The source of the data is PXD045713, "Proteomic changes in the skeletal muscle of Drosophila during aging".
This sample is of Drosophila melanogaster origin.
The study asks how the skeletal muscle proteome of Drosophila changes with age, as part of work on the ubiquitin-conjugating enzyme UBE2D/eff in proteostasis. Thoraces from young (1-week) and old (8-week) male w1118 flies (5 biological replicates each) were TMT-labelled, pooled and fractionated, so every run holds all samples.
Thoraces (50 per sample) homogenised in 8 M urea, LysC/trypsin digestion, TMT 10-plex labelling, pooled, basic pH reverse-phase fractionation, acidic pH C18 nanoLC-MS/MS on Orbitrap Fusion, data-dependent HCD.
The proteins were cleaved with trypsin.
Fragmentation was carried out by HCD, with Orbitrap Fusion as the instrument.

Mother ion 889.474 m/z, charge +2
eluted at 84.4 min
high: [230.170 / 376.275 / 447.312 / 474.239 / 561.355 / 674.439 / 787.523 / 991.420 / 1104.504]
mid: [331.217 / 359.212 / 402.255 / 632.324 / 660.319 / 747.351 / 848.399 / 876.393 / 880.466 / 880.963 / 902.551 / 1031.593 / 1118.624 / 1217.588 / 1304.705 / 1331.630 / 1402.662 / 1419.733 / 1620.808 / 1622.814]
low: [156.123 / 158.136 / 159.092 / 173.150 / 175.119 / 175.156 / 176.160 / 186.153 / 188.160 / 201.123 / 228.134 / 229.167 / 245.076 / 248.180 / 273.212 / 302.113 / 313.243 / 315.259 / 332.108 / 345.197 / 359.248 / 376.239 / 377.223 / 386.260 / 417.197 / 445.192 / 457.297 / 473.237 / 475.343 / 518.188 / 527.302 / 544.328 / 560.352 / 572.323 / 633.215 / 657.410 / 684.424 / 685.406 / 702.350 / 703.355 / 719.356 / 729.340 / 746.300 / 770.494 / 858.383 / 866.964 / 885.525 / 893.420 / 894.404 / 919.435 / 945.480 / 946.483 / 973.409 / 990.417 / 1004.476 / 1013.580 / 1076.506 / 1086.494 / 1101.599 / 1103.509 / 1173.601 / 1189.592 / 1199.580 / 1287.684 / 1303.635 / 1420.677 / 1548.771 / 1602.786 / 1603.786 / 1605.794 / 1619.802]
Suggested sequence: [+229.1629]-EDWSEDILNAK[+229.1629]
Confidence in the match: high, 99%
Runners-up: none found
Elemental formula: C73[13C]8H126N16[15N]2O26
Calculated monoisotopic mass: 1776.9300 Da
Bonds covered: 10 of 10
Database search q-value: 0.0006
Protein match: S-methyl-5'-thioadenosine phosphorylase (Mtap, Q9V813)
Location: 267-277
Species: Drosophila melanogaster
Precursor neutral mass: 1776.933 Da
Stretches of unproven order: none
Peak assignments: immonium W (159.09), LN internal (228.13), intact tag (230.17), ED internal (245.08), DW internal (302.11), a1 (331.22), SED internal (332.11), b1 (359.21), y1-NH3 (359.25), y1 (376.28), SEDI internal (445.19), y2 (447.31), b2 (474.24), DWSE internal (518.19), y3-NH3 (544.33), y3 (561.36), a3 (632.32), y4-NH3 (657.41), b3 (660.32), y4 (674.44), a4 (719.36), b4-H2O (729.34), b4 (747.35), y5-NH3 (770.49), y5 (787.52), a5 (848.40), b5-H2O (858.38), b5 (876.39), p-H2O 2+ (880.47), p-NH3 2+ (880.96), y6-NH3 (885.53), y6 (902.55), b6-H2O (973.41), b6 (991.42), y7-H2O (1013.58), y7 (1031.59), a7 (1076.51), b7-H2O (1086.49), y8-NH3 (1101.60), b7 (1104.50), y8 (1118.62), a8 (1189.59), b8-H2O (1199.58), b8 (1217.59), y9-NH3 (1287.68), a9 (1303.64), y9 (1304.71), b9 (1331.63), b10 (1402.66), y10 (1419.73)